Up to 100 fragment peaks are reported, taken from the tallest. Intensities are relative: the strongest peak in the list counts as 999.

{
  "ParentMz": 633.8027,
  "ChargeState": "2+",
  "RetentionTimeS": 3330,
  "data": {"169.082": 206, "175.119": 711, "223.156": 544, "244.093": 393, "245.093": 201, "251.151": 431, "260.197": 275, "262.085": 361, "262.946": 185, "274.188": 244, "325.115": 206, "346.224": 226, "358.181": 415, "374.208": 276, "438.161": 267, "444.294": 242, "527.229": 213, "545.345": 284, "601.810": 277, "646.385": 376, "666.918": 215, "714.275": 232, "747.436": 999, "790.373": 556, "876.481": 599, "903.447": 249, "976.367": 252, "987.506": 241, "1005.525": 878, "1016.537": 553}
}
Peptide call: GGM(ox)EETTTGVIR (confidence 99%)
PTMs: oxidation on M3
Molecular formula: C50H87N15O21S
Theoretical neutral mass: 1265.5922 Da
Share of listed intensity explained: 45%
Cleavages seen: 7 of 11
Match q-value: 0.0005
From protein: Adenosylhomocysteinase (ahcY, O67240)
Cleavage: one end was not made by the enzyme
Order not shown by the fragments: G1-M3, G9-I11
Assignments: y1+ at 175.12; y4+ at 444.29; y5+ at 545.35; y6+ at 646.39; y7+ at 747.44; y8+ at 876.48; y9+ at 1005.53; b3+ at 262.09; y9-H2O+ at 987.51; prec-CH4SO++ at 601.81

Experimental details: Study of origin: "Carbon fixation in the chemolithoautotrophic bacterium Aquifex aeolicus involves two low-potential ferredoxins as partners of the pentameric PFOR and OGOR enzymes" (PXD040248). Organism: Aquifex aeolicus. Sample details: strain: VF5; material: cells; medium: SME mineral medium with thiosulfate under H2/CO2; time: late exponential phase; extract: total protein extract (5% SDS), S-Trap digestion. Proteins were proteolysed with trypsin. Mass spectrometer Q Exactive, fragmentation HCD.